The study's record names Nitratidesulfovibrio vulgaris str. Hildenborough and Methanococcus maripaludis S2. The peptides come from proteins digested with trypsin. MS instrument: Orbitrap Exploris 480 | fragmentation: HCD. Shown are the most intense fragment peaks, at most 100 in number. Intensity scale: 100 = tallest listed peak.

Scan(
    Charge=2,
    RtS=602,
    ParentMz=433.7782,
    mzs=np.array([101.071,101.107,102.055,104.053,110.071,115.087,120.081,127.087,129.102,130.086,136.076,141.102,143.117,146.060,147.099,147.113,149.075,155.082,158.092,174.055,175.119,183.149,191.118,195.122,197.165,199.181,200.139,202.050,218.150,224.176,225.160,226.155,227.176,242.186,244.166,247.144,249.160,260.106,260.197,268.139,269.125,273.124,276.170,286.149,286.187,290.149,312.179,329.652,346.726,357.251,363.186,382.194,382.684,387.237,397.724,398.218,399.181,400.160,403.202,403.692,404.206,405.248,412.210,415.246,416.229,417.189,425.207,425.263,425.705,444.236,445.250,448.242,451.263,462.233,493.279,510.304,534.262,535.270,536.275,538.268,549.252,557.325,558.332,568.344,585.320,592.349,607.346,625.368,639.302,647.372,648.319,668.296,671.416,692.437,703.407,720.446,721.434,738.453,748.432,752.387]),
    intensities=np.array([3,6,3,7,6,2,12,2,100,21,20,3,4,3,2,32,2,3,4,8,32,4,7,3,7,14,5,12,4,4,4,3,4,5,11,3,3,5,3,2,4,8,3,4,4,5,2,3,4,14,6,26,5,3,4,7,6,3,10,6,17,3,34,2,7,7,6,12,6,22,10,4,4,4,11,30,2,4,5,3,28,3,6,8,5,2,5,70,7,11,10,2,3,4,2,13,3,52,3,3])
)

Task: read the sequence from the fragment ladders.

The neutral mass of the precursor (m/z 433.7782, 2+) is 865.542 Da.

Reading from the C-terminal end, the y series starts at water plus a proton (19.018):
y1 147.113: +128.095 = K
y2 260.197: +113.084 = L/I
y3 357.251: +97.054 = P
y5 568.344: +211.093 = a mass that would fit N + P
y6 625.368: +57.024 = G
y7 738.453: +113.085 = L/I
From the last y ion to the whole peptide (MH+): 128.10 = K

b series, read from the N-terminus, starting from a proton (1.007):
b2 242.186: +241.179 = a mass that would fit K + L/I
b? 510.304: +268.118 = a mass that would fit H + M
b? 720.446: +210.142 = a mass that would fit L/I + P
Remainder from the last b ion to MH+ minus water: 128.09 = K

Sequence with mass gaps: KLG{211.093}PLK. L stands for leucine or isoleucine, which have the same mass.

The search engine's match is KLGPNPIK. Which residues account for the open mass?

211.093 Da is PN, whose residues add up to 211.096.
Total: 865.539 Da calculated, 865.542 Da from the precursor.

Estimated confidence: very strong, 99%
Fragment annotation: y1+ = 147.113; y2+ = 260.197; y3+ = 357.251; y5+ = 568.344; y6+ = 625.368; y7+ = 738.453; b2+ = 242.186; b5+ = 510.304; b7+ = 720.446; y1-H2O+ = 129.102; y1-NH3+ = 130.086; y7-NH3+ = 721.434; b2-H2O+ = 224.176; b2-NH3+ = 225.160; b5-NH3+ = 493.279; b5-NH3++ = 247.144; b7-NH3+ = 703.407; a1+ = 101.107; precursor-NH3++ = 425.263; int. GPN = 269.125